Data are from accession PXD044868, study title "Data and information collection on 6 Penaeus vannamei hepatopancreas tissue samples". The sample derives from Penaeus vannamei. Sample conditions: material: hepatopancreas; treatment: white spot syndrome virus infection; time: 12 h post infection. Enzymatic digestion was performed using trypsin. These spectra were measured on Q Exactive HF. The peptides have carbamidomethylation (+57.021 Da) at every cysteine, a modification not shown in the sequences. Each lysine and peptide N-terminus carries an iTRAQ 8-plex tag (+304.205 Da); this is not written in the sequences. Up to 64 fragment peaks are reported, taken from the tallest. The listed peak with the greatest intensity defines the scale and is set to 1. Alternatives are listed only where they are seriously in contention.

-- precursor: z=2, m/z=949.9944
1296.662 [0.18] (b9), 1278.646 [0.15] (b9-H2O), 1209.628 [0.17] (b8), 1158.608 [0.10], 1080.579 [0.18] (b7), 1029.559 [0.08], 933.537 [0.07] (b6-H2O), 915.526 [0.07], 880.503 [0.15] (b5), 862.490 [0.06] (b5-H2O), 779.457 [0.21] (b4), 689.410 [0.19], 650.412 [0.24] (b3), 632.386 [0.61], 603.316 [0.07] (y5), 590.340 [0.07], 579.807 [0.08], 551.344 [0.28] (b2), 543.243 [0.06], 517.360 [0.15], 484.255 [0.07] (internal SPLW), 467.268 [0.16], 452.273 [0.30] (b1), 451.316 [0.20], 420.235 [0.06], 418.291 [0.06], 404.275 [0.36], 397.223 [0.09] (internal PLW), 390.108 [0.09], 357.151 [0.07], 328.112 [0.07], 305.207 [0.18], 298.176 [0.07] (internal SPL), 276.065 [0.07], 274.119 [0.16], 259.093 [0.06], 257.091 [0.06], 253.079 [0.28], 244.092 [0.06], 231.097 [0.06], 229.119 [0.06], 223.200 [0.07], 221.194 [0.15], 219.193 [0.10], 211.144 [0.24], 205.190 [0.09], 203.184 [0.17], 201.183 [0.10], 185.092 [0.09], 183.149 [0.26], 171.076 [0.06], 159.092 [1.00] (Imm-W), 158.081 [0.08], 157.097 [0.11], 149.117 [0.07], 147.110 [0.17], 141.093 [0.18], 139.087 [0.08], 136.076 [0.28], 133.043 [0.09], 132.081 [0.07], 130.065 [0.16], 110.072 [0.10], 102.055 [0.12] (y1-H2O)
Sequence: FVVETAEESPLWST (99%)
Matched intensity: 35% | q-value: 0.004 | Protein's organism: Penaeus vannamei | Precursor neutral mass: 1897.974 Da | Order not shown by the fragments: A6-E7, P10-T14